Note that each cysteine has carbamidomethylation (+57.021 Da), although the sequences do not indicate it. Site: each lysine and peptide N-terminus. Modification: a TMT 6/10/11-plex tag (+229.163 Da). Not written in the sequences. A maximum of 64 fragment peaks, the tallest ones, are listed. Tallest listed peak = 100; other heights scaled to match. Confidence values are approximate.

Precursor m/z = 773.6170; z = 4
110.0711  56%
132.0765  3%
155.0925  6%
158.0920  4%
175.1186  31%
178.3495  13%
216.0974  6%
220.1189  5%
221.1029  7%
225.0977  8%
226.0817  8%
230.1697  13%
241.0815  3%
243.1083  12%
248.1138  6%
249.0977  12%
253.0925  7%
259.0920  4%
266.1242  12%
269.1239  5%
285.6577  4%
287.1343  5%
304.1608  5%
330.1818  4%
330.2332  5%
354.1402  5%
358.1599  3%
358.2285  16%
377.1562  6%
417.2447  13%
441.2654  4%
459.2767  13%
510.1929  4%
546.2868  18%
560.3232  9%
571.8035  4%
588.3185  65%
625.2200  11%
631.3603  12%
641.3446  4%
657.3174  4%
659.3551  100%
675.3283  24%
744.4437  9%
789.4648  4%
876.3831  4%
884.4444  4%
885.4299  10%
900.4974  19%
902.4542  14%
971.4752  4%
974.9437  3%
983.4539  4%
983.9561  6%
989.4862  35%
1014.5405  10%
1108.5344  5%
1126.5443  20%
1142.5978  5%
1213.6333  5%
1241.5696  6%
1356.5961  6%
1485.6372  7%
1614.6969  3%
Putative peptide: QTEALQNQAQHQEDDHSQVEELER
Reliability: 0.99
Formula: C123[13C]4H200N39[15N]O50
Calculated mass: 3090.4442 Da
Mass error: -1.7 ppm
Share of listed intensity explained: 84%
Cleavages seen: 19 of 23
Taxon: Mus musculus
Measured neutral mass: 3090.439 Da
Residues the ladder does not order: L5-Q6, Q10-Q12, Q18-V19
Identified fragments:
110.0711  56% <imm H>
132.0765  3% <?>
155.0925  6% <?>
158.0920  4% <y1-NH3>
175.1186  31% <y1>
178.3495  13% <?>
216.0974  6% <internal-SQ>
220.1189  5% <?>
221.1029  7% <?>
225.0977  8% <internal-HS>
226.0817  8% <?>
230.1697  13% <cleaved tag>
241.0815  3% <internal-EE-H2O>
243.1083  12% <internal-QN>
248.1138  6% <?>
249.0977  12% <?>
253.0925  7% <internal-DH>
259.0920  4% <internal-EE>
266.1242  12% <internal-QH>
269.1239  5% <?>
285.6577  4% <?>
287.1343  5% <y2-NH3>
304.1608  5% <y2>
330.1818  4% <?>
330.2332  5% <a1>
354.1402  5% <?>
358.1599  3% <internal-VEE>
358.2285  16% <b1>
377.1562  6% <?>
417.2447  13% <y3>
441.2654  4% <b2-H2O>
459.2767  13% <b2>
510.1929  4% <internal-HQED>
546.2868  18% <y4>
560.3232  9% <a3>
571.8035  4% <?>
588.3185  65% <b3>
625.2200  11% <?>
631.3603  12% <a4>
641.3446  4% <b4-H2O>
657.3174  4% <y5-H2O>
659.3551  100% <b4>
675.3283  24% <y5>
744.4437  9% <?>
789.4648  4% <?>
876.3831  4% <?>
884.4444  4% <y7-H2O>
885.4299  10% <y7-NH3>
900.4974  19% <b6>
902.4542  14% <y7>
971.4752  4% <y8-H2O>
974.9437  3% <b15-NH3²⁺>
983.4539  4% <b15²⁺>
983.9561  6% <b15²⁺ isotope>
989.4862  35% <y8>
1014.5405  10% <b7>
1108.5344  5% <y9-H2O>
1126.5443  20% <y9>
1142.5978  5% <b8>
1213.6333  5% <b9>
1241.5696  6% <y10>
1356.5961  6% <y11>
1485.6372  7% <y12>
1614.6969  3% <?>

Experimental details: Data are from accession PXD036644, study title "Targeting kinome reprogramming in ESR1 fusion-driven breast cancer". Species listed for the study: Homo sapiens and Mus musculus. The sample: material: patient-derived xenograft tumor; clinical group: ER-positive breast cancer; fraction: 04. Proteolytic enzyme: trypsin. Precursors were fragmented using HCD; instrument: LTQ Orbitrap.